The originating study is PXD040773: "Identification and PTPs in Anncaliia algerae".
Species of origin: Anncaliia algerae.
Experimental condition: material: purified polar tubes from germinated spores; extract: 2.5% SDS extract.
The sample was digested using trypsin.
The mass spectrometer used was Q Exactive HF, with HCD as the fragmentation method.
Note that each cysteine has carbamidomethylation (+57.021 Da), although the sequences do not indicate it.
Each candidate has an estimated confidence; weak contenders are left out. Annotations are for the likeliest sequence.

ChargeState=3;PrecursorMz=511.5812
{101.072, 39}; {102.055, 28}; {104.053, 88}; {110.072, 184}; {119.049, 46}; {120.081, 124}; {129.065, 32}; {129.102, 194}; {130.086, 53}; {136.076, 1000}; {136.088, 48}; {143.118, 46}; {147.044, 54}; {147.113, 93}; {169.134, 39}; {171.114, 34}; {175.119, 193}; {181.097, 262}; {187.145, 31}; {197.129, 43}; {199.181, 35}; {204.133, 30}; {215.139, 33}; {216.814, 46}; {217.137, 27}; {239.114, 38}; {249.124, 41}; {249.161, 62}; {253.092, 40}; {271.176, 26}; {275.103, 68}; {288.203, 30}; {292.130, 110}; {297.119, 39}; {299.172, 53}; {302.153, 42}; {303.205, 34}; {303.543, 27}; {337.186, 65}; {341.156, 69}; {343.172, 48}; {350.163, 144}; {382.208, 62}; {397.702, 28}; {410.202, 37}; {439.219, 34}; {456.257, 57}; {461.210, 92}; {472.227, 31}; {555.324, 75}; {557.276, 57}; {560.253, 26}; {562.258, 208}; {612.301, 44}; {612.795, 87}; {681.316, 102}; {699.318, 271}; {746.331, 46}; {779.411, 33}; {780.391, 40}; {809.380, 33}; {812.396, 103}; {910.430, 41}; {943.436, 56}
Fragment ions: 175.119 (y1 +R), 461.210 (y4 +GND), 562.258 (y5 +T), 699.318 (y6 +H), 350.163 (y6 2+), 812.396 (y7 +I), 943.436 (y8 +M), 472.227 (y8 2+), 557.276 (y10 2+ +GL), 292.130 (b2 +YQ), 341.156 (y6-H2O 2+), 397.702 (y7-H2O 2+), 612.301 (y11-H2O 2+), 612.795 (y11-NH3 2+), 275.103 (b2-NH3), 143.118 (int(GL-CO)), 171.114 (int(GL)), 239.114 (int(HT)), 299.172 (int(QGL)), 302.153 (int(GLM)), 101.072 (imm Q), 104.053 (imm M), 110.072 (imm H), 136.076 (imm Y)
Likeliest peptide: YQQGLMIHTGNDR
Probability: 99%
Chemical formula: C64H101N21O21S; Error: +1.0 ppm; Backbone bonds with an ion: 8 of 12; Organism: Anncaliia algerae; Neutral mass: 1531.722 Da